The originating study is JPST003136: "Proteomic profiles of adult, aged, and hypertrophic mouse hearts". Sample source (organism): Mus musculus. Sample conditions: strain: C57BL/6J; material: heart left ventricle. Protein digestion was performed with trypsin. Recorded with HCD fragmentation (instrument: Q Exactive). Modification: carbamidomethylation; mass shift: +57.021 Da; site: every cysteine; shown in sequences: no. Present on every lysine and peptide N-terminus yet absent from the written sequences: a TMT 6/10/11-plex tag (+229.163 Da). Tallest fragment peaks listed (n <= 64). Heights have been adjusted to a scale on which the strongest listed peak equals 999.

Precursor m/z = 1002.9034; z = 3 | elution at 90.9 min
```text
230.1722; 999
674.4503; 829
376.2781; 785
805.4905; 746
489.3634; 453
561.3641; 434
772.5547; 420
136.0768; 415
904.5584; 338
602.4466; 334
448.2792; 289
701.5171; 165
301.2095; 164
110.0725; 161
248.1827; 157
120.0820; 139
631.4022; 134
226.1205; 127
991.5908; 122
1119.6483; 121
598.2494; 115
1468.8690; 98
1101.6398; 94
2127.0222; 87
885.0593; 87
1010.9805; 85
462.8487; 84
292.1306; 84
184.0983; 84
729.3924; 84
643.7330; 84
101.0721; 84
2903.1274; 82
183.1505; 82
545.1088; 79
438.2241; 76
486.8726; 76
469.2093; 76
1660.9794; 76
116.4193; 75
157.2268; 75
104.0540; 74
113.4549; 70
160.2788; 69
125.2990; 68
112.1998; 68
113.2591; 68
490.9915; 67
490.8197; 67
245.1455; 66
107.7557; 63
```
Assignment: AFLLMVSQYQQPQENEVAVLLK 0.99
Chemical formula: C132[13C]8H226N30[15N]2O38S; Error: +7.2 ppm; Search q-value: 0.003; Protein match: Adenylyl cyclase-associated protein 2 (Cap2, Q9CYT6); Order not fixed by the main ion series: Y9-Q11, P12-V17
Labelled peaks: 101.07 Imm-Q; 104.05 Imm-M; 120.08 Imm-F; 136.08 Imm-Y; 226.12 int(QP); 230.17 whole tag; 292.13 int(QY); 301.21 b1; 376.28 y1; 448.28 b2; 469.21 int(PQEN); 489.36 y2; 561.36 b3; 598.25 int(PQENE); 602.45 y3; 674.45 b4; 701.52 y4; 772.55 y5; 805.49 b5; 904.56 b6; 991.59 b7; 1101.64 b8-H2O; 1119.65 b8; 1468.87 y11